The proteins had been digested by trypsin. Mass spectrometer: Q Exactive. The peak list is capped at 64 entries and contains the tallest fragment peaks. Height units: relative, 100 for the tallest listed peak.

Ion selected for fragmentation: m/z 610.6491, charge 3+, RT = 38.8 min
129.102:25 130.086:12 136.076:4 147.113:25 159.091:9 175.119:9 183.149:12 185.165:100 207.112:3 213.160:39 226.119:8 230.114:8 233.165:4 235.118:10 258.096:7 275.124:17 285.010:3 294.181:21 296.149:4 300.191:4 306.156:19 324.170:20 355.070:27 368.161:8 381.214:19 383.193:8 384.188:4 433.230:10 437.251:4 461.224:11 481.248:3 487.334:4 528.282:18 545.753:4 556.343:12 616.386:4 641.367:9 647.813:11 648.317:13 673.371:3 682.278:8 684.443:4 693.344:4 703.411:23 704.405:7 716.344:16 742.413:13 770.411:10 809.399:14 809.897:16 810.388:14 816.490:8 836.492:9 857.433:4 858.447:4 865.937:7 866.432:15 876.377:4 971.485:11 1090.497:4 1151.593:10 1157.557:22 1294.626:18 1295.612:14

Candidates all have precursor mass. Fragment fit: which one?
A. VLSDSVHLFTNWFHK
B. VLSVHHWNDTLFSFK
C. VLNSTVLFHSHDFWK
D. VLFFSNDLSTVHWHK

Candidate B: VLSVHHWNDTLFSFK. Per candidate, the matched b and y ions number 5 for A, 17 for B, 4 for C and 4 for D.

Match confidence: 0.99
Identified fragments:
a2	185.17
b2	213.16
y1-H2O	129.10
y1	147.11
y9	1157.56
y2	294.18
y3	381.21
y10	1294.63
y4	528.28
HH internal	275.12
y11++	716.34
y13++ M+1	809.90
y13++	809.40
y10++ M+1	648.32
y6	742.41
y1-NH3	130.09
SVHH internal	461.22
y8	971.49
y10++	647.81
W immonium	159.09
y5	641.37
y14++	865.94
LSVH internal	437.25
y7	857.43
b3	300.19
b6	673.37